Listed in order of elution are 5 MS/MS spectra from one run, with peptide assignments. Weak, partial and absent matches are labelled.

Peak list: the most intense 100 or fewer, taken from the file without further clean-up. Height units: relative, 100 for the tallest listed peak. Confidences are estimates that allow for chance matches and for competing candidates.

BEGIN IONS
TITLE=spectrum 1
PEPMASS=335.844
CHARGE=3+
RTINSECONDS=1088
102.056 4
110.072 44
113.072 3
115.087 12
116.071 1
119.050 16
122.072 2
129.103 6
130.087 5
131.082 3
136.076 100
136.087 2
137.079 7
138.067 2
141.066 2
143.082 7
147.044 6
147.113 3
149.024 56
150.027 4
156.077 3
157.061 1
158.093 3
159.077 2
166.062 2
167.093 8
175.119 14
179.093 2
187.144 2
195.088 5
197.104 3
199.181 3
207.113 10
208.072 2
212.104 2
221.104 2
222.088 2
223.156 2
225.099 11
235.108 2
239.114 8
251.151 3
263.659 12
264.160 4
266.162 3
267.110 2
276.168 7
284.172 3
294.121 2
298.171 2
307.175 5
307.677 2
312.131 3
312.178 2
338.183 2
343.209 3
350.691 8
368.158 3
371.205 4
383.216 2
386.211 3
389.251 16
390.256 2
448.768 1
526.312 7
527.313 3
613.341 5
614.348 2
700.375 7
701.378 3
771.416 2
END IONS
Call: YAASSHLTR - leaning
Measured neutral mass: 1004.510 Da
Annotation: 110.07 is imm(H), 115.09 is internal AA-CO, 131.08 is internal AS-CO, 136.08 is imm(Y), 137.08 is imm(Y) isotope, 141.07 is internal AS-H2O, 143.08 is internal AA, 158.09 is y1-NH3, 159.08 is internal AS, 175.12 is y1, 197.10 is internal SH-CO, 207.11 is a2, 223.16 is internal HL-CO, 225.10 is internal SH, 235.11 is b2, 251.15 is internal HL, 263.66 is y4^2, 264.16 is y4^2 isotope, 276.17 is y2, 294.12 is internal SSH-H2O, 298.17 is y5-H2O^2, 307.18 is y5^2, 307.68 is y5^2 isotope, 312.13 is internal SSH, 338.18 is internal SHL, 350.69 is y6^2, 386.21 is y7^2, 389.25 is y3, 390.26 is y3 isotope, 526.31 is y4, 527.31 is y4 isotope, 613.34 is y5, 614.35 is y5 isotope, 700.38 is y6, 701.38 is y6 isotope, 771.42 is y7

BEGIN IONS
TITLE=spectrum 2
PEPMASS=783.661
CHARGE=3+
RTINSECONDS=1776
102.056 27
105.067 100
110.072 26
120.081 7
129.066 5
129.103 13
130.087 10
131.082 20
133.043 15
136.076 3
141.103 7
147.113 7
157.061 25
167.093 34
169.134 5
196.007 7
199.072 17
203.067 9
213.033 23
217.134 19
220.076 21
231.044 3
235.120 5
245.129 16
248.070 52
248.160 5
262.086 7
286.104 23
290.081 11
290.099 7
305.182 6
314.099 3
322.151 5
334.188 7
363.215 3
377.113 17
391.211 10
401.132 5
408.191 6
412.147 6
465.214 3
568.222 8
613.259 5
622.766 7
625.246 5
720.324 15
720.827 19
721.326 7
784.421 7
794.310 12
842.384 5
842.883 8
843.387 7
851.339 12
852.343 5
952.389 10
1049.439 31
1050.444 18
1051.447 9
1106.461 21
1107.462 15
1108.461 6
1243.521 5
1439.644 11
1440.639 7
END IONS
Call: SC[+57.0215]ESDSPFPVH[+57.0215]PGTPEC[+57.0215]C[+57.0215]TK - tentative; else SC[+57.0215]ESDSPFPVHPGTPE[+57.0215]C[+57.0215]C[+57.0215]TK - doubtful
Positional isomers that this scan does not fully resolve.
Measured neutral mass: 2347.961 Da
Annotation, assuming the first: 102.06 is imm(E), 110.07 is imm(H), 120.08 is imm(F), 129.10 is y1-H2O, 130.09 is y1-NH3, 133.04 is imm(C(cam)), 147.11 is y1, 220.08 is a2, 248.07 is b2, 248.16 is y2, 290.10 is internal SDS, 377.11 is b3, 391.21 is internal PVH[+57.0215], 408.19 is y3, 568.22 is y4, 613.26 is y10-H2O^2, 720.32 is y12^2, 720.83 is y12^2 isotope, 721.33 is y12^2 2nd isotope, 794.31 is y6, 842.38 is y14^2, 842.88 is y14^2 isotope, 843.39 is y14^2 2nd isotope, 952.39 is y8, 1049.44 is y9, 1050.44 is y9 isotope, 1051.45 is y9 2nd isotope, 1243.52 is y10, 1439.64 is y12, 1440.64 is y12 isotope

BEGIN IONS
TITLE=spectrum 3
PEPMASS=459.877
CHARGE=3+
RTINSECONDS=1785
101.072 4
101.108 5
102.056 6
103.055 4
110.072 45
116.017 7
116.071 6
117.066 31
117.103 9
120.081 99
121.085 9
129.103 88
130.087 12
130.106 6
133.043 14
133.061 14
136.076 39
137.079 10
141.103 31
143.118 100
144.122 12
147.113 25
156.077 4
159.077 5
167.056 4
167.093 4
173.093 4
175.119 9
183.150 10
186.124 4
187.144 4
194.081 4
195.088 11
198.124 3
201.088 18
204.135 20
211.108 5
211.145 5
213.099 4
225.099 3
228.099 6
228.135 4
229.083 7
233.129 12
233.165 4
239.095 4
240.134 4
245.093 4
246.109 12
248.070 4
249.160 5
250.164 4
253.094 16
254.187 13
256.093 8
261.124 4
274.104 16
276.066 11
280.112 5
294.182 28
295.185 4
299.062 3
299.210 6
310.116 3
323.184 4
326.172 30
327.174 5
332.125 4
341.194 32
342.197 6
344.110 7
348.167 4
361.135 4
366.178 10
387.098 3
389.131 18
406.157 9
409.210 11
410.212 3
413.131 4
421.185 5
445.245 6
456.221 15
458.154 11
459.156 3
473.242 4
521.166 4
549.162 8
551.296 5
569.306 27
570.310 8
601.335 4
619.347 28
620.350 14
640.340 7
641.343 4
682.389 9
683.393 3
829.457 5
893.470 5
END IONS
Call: [+57.0215]-SEDC[+57.0215]FILDHGK - leaning
Measured neutral mass: 1376.609 Da
Annotation: 101.11 is imm(K), 102.06 is imm(E), 110.07 is imm(H), 117.07 is a1, 120.08 is imm(F), 121.09 is imm(F) isotope, 129.10 is y1-H2O, 130.09 is y1-NH3, 130.11 is y1-H2O isotope, 133.04 is imm(C(cam)), 147.11 is y1, 186.12 is y2-H2O, 204.14 is y2, 246.11 is a2, 256.09 is b2-H2O, 274.10 is b2, 310.12 is internal DHG, 323.18 is y3-H2O, 341.19 is y3, 342.20 is y3 isotope, 361.14 is a3, 366.18 is internal LDH, 389.13 is b3, 456.22 is y4, 521.17 is a4, 549.16 is b4, 551.30 is y5-H2O, 569.31 is y5, 570.31 is y5 isotope, 682.39 is y6, 683.39 is y6 isotope, 829.46 is y7

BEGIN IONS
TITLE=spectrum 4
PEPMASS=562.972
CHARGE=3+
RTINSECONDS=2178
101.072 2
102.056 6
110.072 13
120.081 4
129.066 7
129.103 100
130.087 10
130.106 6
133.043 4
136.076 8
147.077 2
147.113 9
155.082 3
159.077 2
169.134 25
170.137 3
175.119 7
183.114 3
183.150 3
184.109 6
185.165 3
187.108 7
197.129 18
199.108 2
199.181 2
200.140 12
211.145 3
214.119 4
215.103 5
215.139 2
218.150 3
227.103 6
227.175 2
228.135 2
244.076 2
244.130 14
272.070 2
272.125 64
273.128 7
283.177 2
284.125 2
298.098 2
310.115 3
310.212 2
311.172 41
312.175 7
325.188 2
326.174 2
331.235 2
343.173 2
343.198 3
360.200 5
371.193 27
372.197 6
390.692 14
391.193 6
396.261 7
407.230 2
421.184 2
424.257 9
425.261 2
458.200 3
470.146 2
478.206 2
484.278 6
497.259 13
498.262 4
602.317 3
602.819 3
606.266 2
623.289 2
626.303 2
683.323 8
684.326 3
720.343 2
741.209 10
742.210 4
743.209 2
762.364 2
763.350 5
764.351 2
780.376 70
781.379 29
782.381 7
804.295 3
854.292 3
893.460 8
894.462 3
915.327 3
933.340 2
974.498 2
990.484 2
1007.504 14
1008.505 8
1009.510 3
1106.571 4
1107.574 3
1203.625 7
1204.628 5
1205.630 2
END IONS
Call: [+57.0215]-VDVLPVNLPGEHGQR - leaning; else VD[+57.0215]VLPVNLPGEHGQR - doubtful
Positional isomers that this scan does not fully resolve.
Measured neutral mass: 1685.894 Da
Annotation, assuming the first: 101.07 is imm(Q), 102.06 is imm(E), 110.07 is imm(H), 129.10 is a1, 130.11 is a1 isotope, 155.08 is internal PG, 169.13 is internal PV-CO, 170.14 is internal PV-CO isotope, 175.12 is y1, 183.15 is internal LP-CO, 187.11 is internal DV-CO, 197.13 is internal PV, 200.14 is internal NL-CO, 211.15 is internal LP, 214.12 is internal VN, 215.10 is internal DV, 228.14 is internal NL, 244.13 is a2, 272.13 is b2, 273.13 is b2 isotope, 284.13 is internal PGE, 310.21 is internal VLP, 311.17 is internal PVN, 312.18 is internal PVN isotope, 325.19 is internal NLP, 343.17 is y3-NH3, 343.20 is a3, 360.20 is y3, 371.19 is b3, 372.20 is b3 isotope, 390.69 is y7^2, 391.19 is y7^2 isotope, 421.18 is internal PGEH, 424.26 is internal LPVN, 425.26 is internal LPVN isotope, 478.21 is internal PGEHG, 484.28 is b4, 497.26 is y4, 498.26 is y4 isotope, 602.32 is y11^2, 602.82 is y11^2 isotope, 606.27 is internal PGEHGQ, 626.30 is y5, 683.32 is y6, 684.33 is y6 isotope, 762.36 is y7-H2O, 763.35 is y7-NH3, 764.35 is y7-NH3 isotope, 780.38 is y7, 781.38 is y7 isotope, 782.38 is y7 2nd isotope, 893.46 is y8, 894.46 is y8 isotope, 990.48 is y9-NH3, 1007.50 is y9, 1008.51 is y9 isotope, 1009.51 is y9 2nd isotope, 1106.57 is y10, 1107.57 is y10 isotope, 1203.63 is y11, 1204.63 is y11 isotope, 1205.63 is y11 2nd isotope

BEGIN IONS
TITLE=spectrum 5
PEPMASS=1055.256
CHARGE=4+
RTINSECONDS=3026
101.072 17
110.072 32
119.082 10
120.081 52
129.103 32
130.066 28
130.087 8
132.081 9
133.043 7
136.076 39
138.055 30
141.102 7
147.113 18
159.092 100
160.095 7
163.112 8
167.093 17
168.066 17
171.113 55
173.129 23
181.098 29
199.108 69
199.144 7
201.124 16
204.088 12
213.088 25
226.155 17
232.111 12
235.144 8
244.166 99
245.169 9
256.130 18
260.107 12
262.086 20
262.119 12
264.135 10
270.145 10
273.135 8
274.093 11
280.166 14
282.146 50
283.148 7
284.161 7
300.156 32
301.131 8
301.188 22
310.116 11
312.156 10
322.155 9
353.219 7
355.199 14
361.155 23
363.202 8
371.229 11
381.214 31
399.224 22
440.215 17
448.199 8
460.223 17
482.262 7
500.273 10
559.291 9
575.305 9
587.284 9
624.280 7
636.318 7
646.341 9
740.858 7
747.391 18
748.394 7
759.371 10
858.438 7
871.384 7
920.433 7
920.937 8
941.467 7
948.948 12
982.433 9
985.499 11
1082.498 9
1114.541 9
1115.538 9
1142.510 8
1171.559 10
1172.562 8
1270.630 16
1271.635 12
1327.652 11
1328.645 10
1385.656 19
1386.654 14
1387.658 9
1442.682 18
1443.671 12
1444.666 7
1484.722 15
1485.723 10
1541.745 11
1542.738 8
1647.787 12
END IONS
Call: TPTVTC[+57.0215]VVVDVGH[+57.0215]DFPDVQFNWYVDGVETHTATTEPK - doubtful; else TPTVTC[+57.0215]VVVDVGHDFPD[+57.0215]VQFNWYVDGVETHTATTEPK - doubtful; else TPTVTC[+57.0215]VVVDVGHD[+57.0215]FPDVQFNWYVDGVETHTATTEPK - doubtful
Positional isomers that this scan does not fully resolve.
Measured neutral mass: 4216.995 Da
Annotation, assuming the first: 101.07 is imm(Q), 110.07 is imm(H), 120.08 is imm(F), 129.10 is y1-H2O, 130.09 is y1-NH3, 133.04 is imm(C(cam)), 136.08 is imm(Y), 147.11 is y1, 159.09 is imm(W), 160.10 is imm(W) isotope, 171.11 is a2, 173.13 is internal TV-CO, 181.10 is b2-H2O, 199.11 is b2, 199.14 is internal VV, 201.12 is internal TV, 213.09 is internal PD, 226.16 is y2-H2O, 232.11 is internal C[+57.0215]V-CO, 244.17 is y2, 245.17 is y2 isotope, 260.11 is internal C[+57.0215]V, 262.09 is internal TC[+57.0215], 262.12 is internal FN, 273.14 is internal NW-CO, 282.15 is b3-H2O, 283.15 is b3-H2O isotope, 300.16 is b3, 301.13 is internal NW, 310.12 is internal H[+57.0215]D, 312.16 is internal PDV, 355.20 is y3-H2O, 361.16 is internal VTC[+57.0215], 371.23 is a4, 381.21 is b4-H2O, 399.22 is b4, 440.22 is internal PDVQ, 448.20 is internal FNW, 460.22 is internal VTC[+57.0215]V, 482.26 is b5-H2O, 500.27 is b5, 575.31 is y5, 587.28 is internal PDVQF, 646.34 is y6, 747.39 is y7, 748.39 is y7 isotope, 759.37 is b7, 858.44 is b8, 948.95 is b17^2, 985.50 is y9, 1114.54 is y10, 1115.54 is y10 isotope, 1270.63 is y12, 1271.64 is y12 isotope, 1385.66 is y13, 1386.65 is y13 isotope, 1387.66 is y13 2nd isotope, 1484.72 is y14, 1485.72 is y14 isotope, 1647.79 is y15

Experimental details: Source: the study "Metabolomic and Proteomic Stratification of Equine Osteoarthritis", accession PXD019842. The sample material stems from Equus caballus. Synovial fluid from horses with varying osteoarthritis severity was analysed by label-free proteomics, both native and after ProteoMiner depletion. The study aims to find protein markers that stratify osteoarthritis severity. Proteins were digested with trypsin. Measurements were performed with Q Exactive as the instrument.